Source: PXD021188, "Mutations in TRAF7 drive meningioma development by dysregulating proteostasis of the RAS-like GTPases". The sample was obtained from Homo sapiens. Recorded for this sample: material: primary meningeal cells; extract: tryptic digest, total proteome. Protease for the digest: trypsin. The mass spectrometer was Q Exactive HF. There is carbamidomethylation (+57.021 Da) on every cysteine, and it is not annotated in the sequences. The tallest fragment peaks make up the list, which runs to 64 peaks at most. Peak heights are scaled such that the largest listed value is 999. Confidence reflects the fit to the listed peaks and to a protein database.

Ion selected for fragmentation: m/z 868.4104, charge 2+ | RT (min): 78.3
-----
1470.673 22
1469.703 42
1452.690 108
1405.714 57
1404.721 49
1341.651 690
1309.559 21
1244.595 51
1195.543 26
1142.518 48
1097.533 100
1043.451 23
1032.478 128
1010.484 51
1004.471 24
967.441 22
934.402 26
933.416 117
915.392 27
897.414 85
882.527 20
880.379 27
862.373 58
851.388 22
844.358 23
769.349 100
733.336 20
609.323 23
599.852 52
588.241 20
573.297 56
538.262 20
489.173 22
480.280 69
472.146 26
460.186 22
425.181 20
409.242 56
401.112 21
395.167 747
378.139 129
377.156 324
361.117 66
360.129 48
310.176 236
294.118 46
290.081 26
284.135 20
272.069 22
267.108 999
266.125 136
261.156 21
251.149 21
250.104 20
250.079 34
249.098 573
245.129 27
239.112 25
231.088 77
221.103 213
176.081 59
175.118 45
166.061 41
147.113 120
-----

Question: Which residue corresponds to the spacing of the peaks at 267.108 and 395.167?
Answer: The spacing comes out at 128.059. That corresponds to glutamine (Q), residue mass 128.059.

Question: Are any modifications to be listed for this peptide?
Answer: No, none to report.

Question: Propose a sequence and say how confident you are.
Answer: EHQPFSLQCEAVYK
Confidence in the match: 99%

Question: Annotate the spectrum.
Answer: 267.108 (b2) | 395.167 (b3) | 1341.651 (y11) | 249.098 (b2-H2O) | 377.156 (b3-H2O) | 310.176 (y2) | 266.125 (internal-HQ) | 378.139 (b3-NH3) | 147.113 (y1) | 1452.690 (y12-NH3) | 769.349 (y6) | 1097.533 (y9) | 897.414 (y7) | 480.280 (y4) | 361.117 (internal-CEA) | 409.242 (y3) | 1244.595 (y10) | 1469.703 (y12) | 880.379 (y7-NH3) | 245.129 (internal-PF) | 290.081 (internal-CE) | 239.112 (a2) | 609.323 (y5) | 272.069 (internal-CE-H2O) | 460.186 (internal-CEAV) | 489.173 (internal-QCEA) | 1309.559 (b11-H2O) | 733.336 (internal-PFSLQC)

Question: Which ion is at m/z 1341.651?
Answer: m/z 1341.651 is assigned as y11, that is, the last 11 residues (PFSLQCEAVYK), charge 1+.

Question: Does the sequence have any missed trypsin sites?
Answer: Count: 0.